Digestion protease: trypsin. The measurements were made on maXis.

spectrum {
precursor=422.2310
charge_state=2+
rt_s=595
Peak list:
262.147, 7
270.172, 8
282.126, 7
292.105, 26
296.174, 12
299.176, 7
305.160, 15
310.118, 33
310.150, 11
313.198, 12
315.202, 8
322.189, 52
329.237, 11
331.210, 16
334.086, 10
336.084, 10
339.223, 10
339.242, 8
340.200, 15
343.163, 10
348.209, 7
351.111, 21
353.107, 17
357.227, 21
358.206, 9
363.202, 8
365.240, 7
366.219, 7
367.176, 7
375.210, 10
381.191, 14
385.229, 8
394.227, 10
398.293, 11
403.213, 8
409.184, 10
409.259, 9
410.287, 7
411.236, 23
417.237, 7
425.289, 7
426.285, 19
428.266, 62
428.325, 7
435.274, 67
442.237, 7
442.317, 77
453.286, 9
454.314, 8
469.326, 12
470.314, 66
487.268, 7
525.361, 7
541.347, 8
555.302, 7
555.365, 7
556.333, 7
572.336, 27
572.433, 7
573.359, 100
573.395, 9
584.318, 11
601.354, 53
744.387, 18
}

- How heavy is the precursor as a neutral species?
  First m/z − 1.00728, then × 2: 842.447 Da.

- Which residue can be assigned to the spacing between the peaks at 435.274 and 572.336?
  The interval measures 137.062 and matches histidine (H), residue mass 137.059.

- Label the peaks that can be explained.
  322.19 y2 +FR | 435.27 y3 +I | 572.34 y4 +H | 744.39 y6 +GD | 409.18 b4 | 305.16 y2-NH3 | 555.30 y4-NH3 | 381.19 a4

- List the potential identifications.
  VGDHIFR (0.90)
Further peaks fit a co-eluting peptide: RVTIMPK [z=2] - 357.23 b3 | 375.21 y3 | 470.31 b4 | 601.35 b5